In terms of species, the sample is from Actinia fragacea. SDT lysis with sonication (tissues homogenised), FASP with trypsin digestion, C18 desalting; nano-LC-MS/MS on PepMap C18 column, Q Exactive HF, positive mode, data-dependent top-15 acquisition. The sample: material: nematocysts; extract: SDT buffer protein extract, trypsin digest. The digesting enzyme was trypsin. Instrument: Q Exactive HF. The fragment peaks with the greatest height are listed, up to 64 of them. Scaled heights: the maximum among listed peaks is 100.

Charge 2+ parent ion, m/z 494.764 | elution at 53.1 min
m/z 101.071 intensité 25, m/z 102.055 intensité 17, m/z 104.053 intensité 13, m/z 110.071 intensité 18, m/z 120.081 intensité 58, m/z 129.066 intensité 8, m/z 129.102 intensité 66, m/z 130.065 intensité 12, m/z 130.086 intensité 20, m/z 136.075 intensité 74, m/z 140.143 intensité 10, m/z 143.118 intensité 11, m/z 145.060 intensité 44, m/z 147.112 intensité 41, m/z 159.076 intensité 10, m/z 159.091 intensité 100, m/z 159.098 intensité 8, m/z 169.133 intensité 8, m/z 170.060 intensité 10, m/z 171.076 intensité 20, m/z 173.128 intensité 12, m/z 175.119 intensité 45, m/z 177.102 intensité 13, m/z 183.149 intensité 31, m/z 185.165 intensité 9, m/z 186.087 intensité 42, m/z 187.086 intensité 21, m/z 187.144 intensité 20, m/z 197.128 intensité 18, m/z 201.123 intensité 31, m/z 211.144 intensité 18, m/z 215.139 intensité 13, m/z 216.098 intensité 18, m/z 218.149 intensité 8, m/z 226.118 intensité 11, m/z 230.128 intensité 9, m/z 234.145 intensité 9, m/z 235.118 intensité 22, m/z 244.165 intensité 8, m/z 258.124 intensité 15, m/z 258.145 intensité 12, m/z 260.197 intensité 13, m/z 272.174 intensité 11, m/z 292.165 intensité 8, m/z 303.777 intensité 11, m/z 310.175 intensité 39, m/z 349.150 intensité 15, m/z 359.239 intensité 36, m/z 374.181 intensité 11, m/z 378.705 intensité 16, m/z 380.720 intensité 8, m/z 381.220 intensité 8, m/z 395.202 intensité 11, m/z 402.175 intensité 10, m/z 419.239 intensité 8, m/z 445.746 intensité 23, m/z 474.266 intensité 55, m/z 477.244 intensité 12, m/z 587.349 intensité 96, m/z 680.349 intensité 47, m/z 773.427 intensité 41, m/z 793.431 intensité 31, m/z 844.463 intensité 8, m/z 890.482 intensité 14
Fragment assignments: 159.091: W immonium; 587.349: y5; 474.266: y4; 175.119: y1; 145.060: b2; 773.427: y6; 359.239: y3; 216.098: b3; 378.705: y6-NH3^2; 374.181: a4; 402.175: b4; 844.463: y7
Proposed peptide: SGAWIDALR (99%)
Calculated mass: 987.5138 Da
Share of listed intensity explained: 32%
Cleavages seen: 6 of 8
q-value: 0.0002
Protein match: Uncharacterized protein LOC116288818 (LOC116288818, A0A6P8HG04)
Measured neutral mass: 987.513 Da